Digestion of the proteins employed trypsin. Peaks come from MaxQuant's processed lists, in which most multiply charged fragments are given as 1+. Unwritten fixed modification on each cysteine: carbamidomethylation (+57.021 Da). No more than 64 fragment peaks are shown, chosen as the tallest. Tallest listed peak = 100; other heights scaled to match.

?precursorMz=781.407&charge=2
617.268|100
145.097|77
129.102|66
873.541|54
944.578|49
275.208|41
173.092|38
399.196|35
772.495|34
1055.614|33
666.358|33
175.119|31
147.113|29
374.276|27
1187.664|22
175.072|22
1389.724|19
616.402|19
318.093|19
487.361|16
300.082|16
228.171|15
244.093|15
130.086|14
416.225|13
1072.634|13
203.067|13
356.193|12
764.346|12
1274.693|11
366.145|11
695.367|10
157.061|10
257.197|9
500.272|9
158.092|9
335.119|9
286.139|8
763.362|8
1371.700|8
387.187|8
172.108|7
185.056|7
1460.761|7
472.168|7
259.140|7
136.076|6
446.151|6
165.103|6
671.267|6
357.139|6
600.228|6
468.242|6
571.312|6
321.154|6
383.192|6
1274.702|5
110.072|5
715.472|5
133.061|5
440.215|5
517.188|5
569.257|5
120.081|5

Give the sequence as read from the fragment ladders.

The precursor ion (m/z 781.407, charge 2+) has a neutral mass of 1560.799 Da.

The y-ion series, read from the C-terminus, with a start of 19.018 (water plus a proton):
y1 147.113: +128.095 = K
y2 275.208: +128.095 = K
y3 374.276: +99.068 = V
y4 487.361: +113.085 = L/I
y5 616.402: +129.041 = E
y6 715.472: +99.070 = V
y7 772.495: +57.023 = G
y8 873.541: +101.046 = T
y9 944.578: +71.037 = A
y10 1072.634: +128.056 = Q
y11 1187.664: +115.030 = D
y12 1274.693: +87.029 = S
y13 1389.724: +115.031 = a mass that would fit D
y14 1460.761: +71.037 = A
From the end of the y ladder to the whole peptide (MH+): 101.05 = T

These steps get as far as TA<115.031>SDQATGVELVKK, leaving the gaps open. I and L are not distinguished.

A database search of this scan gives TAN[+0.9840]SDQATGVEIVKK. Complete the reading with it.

115.031: N[+0.9840], 115.027 by calculation
Peptide mass: 1560.800 Da (calculated).

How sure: 99%
Ion assignments: 129.10 -> y1-H2O, 130.09 -> y1-NH3, 145.10 -> a2, 147.11 -> y1, 173.09 -> b2, 175.07 -> int. N[+0.9840]S-CO, 185.06 -> int. N[+0.9840]S-H2O, 203.07 -> int. N[+0.9840]S, 228.17 -> int. VK, 244.09 -> int. DQ, 257.20 -> y2-H2O, 275.21 -> y2, 286.14 -> int. GVE, 300.08 -> int. N[+0.9840]SD-H2O, 318.09 -> int. N[+0.9840]SD, 357.14 -> b4-H2O, 374.28 -> y3, 387.19 -> int. TGVE, 446.15 -> int. N[+0.9840]SDQ, 472.17 -> b5-H2O, 487.36 -> y4, 600.23 -> b6-H2O, 616.40 -> y5, 671.27 -> b7-H2O, 695.37 -> y13++, 715.47 -> y6, 772.50 -> y7, 873.54 -> y8, 944.58 -> y9, 1055.61 -> y10-NH3, 1072.63 -> y10, 1187.66 -> y11, 1274.69 -> y12, 1389.72 -> y13, 1460.76 -> y14